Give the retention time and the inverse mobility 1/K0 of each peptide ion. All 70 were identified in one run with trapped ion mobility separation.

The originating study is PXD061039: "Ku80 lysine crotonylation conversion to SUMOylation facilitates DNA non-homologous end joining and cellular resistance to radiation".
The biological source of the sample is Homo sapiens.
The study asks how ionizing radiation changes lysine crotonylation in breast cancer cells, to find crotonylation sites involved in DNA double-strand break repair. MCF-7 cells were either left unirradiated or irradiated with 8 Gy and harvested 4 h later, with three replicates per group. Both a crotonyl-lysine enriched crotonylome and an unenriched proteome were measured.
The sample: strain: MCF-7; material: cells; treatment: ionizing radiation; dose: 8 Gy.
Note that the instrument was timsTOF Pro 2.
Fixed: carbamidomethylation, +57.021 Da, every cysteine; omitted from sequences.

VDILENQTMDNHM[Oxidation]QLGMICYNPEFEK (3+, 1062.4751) RT 59.7 min; 1/K0 = 1.055
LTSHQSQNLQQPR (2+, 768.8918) RT 5.1 min; 1/K0 = 1.014
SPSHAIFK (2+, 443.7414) RT 3.7 min; 1/K0 = 0.801
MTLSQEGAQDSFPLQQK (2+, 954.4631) RT 37.9 min; 1/K0 = 1.150
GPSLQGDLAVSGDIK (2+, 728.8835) RT 41.3 min; 1/K0 = 1.011
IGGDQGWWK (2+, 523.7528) RT 29.0 min; 1/K0 = 0.820
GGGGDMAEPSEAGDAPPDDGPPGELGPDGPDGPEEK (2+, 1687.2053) RT 37.2 min; 1/K0 = 1.359
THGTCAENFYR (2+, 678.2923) RT 7.0 min; 1/K0 = 0.959
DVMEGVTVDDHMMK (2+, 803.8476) RT 34.3 min; 1/K0 = 1.101
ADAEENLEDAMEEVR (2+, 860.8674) RT 49.3 min; 1/K0 = 1.071
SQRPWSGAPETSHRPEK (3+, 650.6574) RT 5.5 min; 1/K0 = 0.934
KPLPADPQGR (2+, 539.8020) RT 4.5 min; 1/K0 = 0.868
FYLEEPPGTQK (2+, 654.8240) RT 28.0 min; 1/K0 = 0.954
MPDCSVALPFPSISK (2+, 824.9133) RT 61.2 min; 1/K0 = 1.093
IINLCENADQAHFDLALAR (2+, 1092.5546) RT 55.1 min; 1/K0 = 1.241
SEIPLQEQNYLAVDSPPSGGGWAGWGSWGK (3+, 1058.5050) RT 77.5 min; 1/K0 = 1.071
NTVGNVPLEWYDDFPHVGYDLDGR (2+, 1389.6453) RT 76.8 min; 1/K0 = 1.352
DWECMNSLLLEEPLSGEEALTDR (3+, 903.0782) RT 81.7 min; 1/K0 = 0.986
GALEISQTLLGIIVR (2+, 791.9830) RT 85.0 min; 1/K0 = 1.082
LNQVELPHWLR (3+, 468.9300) RT 46.2 min; 1/K0 = 0.806
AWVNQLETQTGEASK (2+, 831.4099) RT 30.1 min; 1/K0 = 1.083
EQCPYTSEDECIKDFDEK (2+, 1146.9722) RT 27.2 min; 1/K0 = 1.213
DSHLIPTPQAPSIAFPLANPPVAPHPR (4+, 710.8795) RT 66.8 min; 1/K0 = 1.001
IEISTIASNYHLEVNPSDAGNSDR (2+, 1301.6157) RT 51.4 min; 1/K0 = 1.353
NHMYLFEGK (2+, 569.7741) RT 18.2 min; 1/K0 = 0.908
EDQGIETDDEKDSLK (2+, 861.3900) RT 9.6 min; 1/K0 = 1.126
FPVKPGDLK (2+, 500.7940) RT 16.2 min; 1/K0 = 0.885
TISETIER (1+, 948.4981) RT 9.1 min; 1/K0 = 1.157
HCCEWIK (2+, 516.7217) RT 6.4 min; 1/K0 = 0.875
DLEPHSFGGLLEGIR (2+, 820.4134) RT 60.0 min; 1/K0 = 1.082
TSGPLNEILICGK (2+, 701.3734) RT 47.5 min; 1/K0 = 0.999
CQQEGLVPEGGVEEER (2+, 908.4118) RT 22.8 min; 1/K0 = 1.093
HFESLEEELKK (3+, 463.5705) RT 18.4 min; 1/K0 = 0.778
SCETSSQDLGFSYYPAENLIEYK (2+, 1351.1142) RT 68.8 min; 1/K0 = 1.346
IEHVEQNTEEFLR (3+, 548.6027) RT 23.3 min; 1/K0 = 0.817
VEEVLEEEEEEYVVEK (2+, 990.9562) RT 45.2 min; 1/K0 = 1.166
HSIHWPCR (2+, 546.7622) RT 6.4 min; 1/K0 = 0.874
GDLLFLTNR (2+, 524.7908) RT 47.3 min; 1/K0 = 0.880
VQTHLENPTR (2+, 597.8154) RT 5.9 min; 1/K0 = 0.922
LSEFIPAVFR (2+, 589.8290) RT 61.7 min; 1/K0 = 0.896
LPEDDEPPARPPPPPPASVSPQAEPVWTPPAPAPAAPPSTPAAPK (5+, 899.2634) RT 55.5 min; 1/K0 = 1.166
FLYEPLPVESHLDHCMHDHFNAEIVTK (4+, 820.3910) RT 52.1 min; 1/K0 = 1.045
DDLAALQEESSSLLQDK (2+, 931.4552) RT 63.4 min; 1/K0 = 1.178
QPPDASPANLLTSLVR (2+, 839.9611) RT 72.1 min; 1/K0 = 1.091
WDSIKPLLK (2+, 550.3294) RT 29.8 min; 1/K0 = 0.938
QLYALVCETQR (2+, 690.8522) RT 30.6 min; 1/K0 = 0.988
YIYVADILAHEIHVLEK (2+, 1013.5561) RT 77.8 min; 1/K0 = 1.338
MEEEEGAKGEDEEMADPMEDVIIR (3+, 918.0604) RT 50.3 min; 1/K0 = 0.975
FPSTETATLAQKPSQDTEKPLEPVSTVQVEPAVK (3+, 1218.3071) RT 43.2 min; 1/K0 = 1.216
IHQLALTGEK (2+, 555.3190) RT 9.5 min; 1/K0 = 0.907
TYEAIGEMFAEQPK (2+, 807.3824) RT 47.8 min; 1/K0 = 1.056
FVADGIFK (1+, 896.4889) RT 36.9 min; 1/K0 = 1.139
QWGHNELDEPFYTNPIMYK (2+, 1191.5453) RT 55.9 min; 1/K0 = 1.286
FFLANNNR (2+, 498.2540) RT 20.5 min; 1/K0 = 0.844
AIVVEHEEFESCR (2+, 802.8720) RT 17.6 min; 1/K0 = 1.082
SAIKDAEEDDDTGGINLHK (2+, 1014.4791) RT 14.2 min; 1/K0 = 1.166
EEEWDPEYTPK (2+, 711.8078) RT 26.5 min; 1/K0 = 1.019
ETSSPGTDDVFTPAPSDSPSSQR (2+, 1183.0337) RT 27.7 min; 1/K0 = 1.217
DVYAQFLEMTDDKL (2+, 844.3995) RT 78.8 min; 1/K0 = 1.082
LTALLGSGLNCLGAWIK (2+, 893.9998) RT 80.5 min; 1/K0 = 1.139
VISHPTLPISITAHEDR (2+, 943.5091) RT 32.2 min; 1/K0 = 1.175
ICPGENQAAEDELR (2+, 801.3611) RT 16.1 min; 1/K0 = 1.036
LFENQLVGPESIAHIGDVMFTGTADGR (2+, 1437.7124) RT 79.5 min; 1/K0 = 1.358
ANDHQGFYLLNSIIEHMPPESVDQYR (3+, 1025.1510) RT 77.4 min; 1/K0 = 1.050
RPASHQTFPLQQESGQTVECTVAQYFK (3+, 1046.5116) RT 54.8 min; 1/K0 = 1.061
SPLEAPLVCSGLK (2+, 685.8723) RT 42.5 min; 1/K0 = 0.982
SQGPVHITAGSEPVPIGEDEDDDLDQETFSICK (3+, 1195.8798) RT 57.7 min; 1/K0 = 1.092
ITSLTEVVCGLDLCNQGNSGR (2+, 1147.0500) RT 65.6 min; 1/K0 = 1.236
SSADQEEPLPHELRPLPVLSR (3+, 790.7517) RT 44.3 min; 1/K0 = 0.941
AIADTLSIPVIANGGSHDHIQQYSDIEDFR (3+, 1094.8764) RT 63.6 min; 1/K0 = 1.237